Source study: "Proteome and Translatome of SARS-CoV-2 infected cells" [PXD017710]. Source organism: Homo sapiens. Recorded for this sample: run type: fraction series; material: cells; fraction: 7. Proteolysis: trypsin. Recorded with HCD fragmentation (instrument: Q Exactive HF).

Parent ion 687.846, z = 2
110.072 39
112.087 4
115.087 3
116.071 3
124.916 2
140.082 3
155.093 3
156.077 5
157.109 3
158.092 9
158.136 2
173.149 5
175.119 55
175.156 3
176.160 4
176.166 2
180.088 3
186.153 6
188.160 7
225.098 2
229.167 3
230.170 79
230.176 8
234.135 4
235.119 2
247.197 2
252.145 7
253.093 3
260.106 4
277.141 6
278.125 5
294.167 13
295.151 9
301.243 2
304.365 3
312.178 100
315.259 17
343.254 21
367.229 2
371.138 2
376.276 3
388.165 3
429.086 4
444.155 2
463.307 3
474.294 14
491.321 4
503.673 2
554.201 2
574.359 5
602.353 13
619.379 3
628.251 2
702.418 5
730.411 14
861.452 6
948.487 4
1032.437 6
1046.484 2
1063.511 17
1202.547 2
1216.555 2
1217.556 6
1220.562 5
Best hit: (+229.16)-IMQQMSDHR (0.99)
Mods: a TMT 6/10/11-plex tag on the N-terminus | Calculated mass: 1373.6747 Da | Bonds covered: 8 of 8 | From protein: N(G),N(G)-dimethylarginine dimethylaminohydrolase 1 (DDAH1, O94760) | Protein positions: 200-208 | Organism: Homo sapiens | Observed mass: 1373.677 Da | Residues the ladder does not order: none
Annotated peaks:
ion	m/z
H immonium	110.07
R-NH3 immonium	112.09
y1-H2O	157.11
y1-NH3	158.09
y1	175.12
int(DH-CO)	225.10
cleaved tag	230.17
int(DH)	253.09
int(MQ)	260.11
y2-H2O	294.17
y2-NH3	295.15
y2	312.18
a1	315.26
b1	343.25
int(MQQ)	388.17
b2	474.29
a3	574.36
b3	602.35
y5-NH3	628.25
a4	702.42
b4	730.41
b5	861.45
b6	948.49
y8	1032.44
b7-NH3	1046.48
b7	1063.51